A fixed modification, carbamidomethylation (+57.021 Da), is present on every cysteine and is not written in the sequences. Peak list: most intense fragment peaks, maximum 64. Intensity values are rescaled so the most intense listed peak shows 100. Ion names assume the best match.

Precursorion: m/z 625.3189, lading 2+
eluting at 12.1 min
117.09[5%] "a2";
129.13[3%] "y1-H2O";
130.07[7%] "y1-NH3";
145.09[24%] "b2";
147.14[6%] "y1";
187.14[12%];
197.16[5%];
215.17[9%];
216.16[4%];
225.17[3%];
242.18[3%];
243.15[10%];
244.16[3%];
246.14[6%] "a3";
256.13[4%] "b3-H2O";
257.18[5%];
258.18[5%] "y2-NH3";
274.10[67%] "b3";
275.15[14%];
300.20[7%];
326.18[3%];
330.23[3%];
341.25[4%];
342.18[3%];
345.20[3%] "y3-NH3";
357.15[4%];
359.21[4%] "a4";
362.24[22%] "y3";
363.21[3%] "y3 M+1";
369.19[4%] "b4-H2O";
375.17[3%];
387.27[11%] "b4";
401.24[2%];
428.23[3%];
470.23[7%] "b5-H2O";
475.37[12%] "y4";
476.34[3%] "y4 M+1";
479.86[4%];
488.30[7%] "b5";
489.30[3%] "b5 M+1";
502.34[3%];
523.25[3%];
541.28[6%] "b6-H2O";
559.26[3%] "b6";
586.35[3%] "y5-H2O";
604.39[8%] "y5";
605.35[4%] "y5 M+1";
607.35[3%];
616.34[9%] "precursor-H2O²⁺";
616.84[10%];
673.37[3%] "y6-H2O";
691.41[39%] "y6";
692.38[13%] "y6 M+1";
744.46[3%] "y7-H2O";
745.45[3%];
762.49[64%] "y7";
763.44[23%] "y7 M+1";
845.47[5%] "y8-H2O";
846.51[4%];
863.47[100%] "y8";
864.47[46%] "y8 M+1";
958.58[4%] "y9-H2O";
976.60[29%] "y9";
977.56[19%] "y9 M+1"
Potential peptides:
1. SGELTASELSQK (0.99)
Theoretical neutral mass: 1248.6198 Da
Precursor error: +2.8 ppm
Backbone bonds with an ion: 9 of 11
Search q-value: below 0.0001
Protein match: Transcriptional regulator, TrmB (Nmar_0114, A9A153)
Residues: 30-41
Organism: Nitrosopumilus maritimus

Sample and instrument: The sample derives from Nitrosopumilus maritimus SCM1. Sample details: strain: SCM1; material: whole cells; medium: trace metal clean medium with 1 mM ammonia. The digest was prepared with trypsin. What were the spectra measured on? Orbitrap Fusion. Fragment tolerance: 0.5 m/z.